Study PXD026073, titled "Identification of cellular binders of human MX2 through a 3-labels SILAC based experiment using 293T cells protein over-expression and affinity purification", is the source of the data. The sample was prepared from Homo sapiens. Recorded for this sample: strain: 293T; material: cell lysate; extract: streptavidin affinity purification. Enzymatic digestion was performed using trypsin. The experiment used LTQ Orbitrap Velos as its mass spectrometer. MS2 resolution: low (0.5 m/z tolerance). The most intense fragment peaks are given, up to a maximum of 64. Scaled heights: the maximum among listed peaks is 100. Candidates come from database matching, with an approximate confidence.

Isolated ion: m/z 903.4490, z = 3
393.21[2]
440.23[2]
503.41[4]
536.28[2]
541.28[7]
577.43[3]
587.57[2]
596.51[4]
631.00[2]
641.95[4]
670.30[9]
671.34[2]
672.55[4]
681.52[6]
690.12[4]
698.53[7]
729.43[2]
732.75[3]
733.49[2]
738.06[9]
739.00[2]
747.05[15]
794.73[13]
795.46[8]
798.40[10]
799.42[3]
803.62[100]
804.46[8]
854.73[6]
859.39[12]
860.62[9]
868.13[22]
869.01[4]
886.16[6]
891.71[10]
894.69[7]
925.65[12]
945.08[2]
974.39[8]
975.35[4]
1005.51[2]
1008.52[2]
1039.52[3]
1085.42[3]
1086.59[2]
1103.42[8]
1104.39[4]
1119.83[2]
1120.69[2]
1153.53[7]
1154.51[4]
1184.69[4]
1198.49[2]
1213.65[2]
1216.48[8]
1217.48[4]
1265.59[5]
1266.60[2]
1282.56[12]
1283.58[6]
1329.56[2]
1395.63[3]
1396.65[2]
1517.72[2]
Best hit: LRHEFHK[Carboxymethyl]WSTIIENNFQEGHK
P(correct): 70%
Could also be: none close
Neutral mass: 2707.325 Da
Explained peaks: 747.05: b17+++ or b11++ | 925.65: b14++ | 859.39: y7+ | 1184.69: b18++ | 1085.42: y9-NH3+ | 536.28: b4+